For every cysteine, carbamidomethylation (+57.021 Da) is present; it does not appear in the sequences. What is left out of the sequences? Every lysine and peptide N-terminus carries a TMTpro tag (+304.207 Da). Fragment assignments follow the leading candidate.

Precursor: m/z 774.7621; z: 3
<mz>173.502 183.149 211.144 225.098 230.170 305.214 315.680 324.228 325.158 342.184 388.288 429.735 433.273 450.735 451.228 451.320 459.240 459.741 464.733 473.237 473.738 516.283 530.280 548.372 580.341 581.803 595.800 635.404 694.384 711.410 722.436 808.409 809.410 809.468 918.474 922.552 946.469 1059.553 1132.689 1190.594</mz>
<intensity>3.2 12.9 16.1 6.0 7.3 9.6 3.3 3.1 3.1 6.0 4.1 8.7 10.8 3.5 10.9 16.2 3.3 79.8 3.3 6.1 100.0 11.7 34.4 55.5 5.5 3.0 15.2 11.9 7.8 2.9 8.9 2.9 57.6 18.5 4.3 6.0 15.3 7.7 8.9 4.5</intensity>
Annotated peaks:
  183.149 internal PL-CO
  211.144 internal PL
  305.214 whole tag
  324.228 internal PLI
  342.184 internal LMP
  433.273 b1
  451.320 y1
  464.733 b5-H2O^2
  473.738 b5^2
  530.280 b6^2
  548.372 y2
  580.341 b2
  595.800 b7^2
  635.404 y3
  694.384 b3
  722.436 y4
  809.410 b4
  809.468 y5
  918.474 a5
  922.552 y6
  946.469 b5
  1059.553 b6
  1132.689 y8
  1190.594 b7
Candidates, best first:
1. QFNDHLMPLISSSPK: almost certain, 99%
PTMs: only the fixed ones
Theoretical neutral mass: 2321.2699 Da
Mass error: -2.3 ppm
Explained intensity: 73%
Source protein: Exocyst complex component 5 (Exoc5, P97878)
Residues: 499-513
Species: Rattus norvegicus

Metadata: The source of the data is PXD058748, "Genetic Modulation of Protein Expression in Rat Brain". The sample analysed here came from Rattus norvegicus. The peptides result from digestion with trypsin. The instrument in this experiment was Orbitrap Fusion; ions were fragmented by HCD.